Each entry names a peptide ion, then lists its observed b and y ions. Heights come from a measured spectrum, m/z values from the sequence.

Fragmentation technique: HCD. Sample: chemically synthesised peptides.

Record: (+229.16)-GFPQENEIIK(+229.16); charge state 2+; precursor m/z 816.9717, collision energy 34
287.1917	36	b1
376.2757	71	y1
434.2601	100	b2
489.3598	39	y2
531.3129	4	b3
600.3453	14	y8^2
602.4438	22	y3
659.3714	12	b4
673.8795	6	y9^2
731.4865	11	y4
788.4140	17	b5
845.5294	25	y5
902.4570	7	b6
974.5720	11	y6
1031.4995	25	b7
1102.6306	7	y7
1144.5836	23	b8
1199.6833	69	y8
1257.6677	20	b9
1346.7517	6	y9

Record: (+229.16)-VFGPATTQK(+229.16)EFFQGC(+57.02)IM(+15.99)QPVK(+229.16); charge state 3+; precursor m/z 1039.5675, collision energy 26
329.2386	50	b1
376.2757	50	y1
476.3070	25	b2
572.3969	100	y3
759.4401	25	b10^2
906.5084	25	b12^2
970.5377	50	b13^2
1135.6058	25	b16^2
1177.6271	25	y8
1273.1528	25	b18^2

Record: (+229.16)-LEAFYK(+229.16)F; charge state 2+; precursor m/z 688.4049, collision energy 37
166.0863	5	y1
343.2543	53	b1
472.2969	87	b2
523.3442	49	y2
543.3340	73	b3
605.8654	43	b6^2
686.4075	64	y3
690.4024	100	b4
833.4759	53	y4
853.4657	57	b5
904.5130	64	y5
1033.5555	69	y6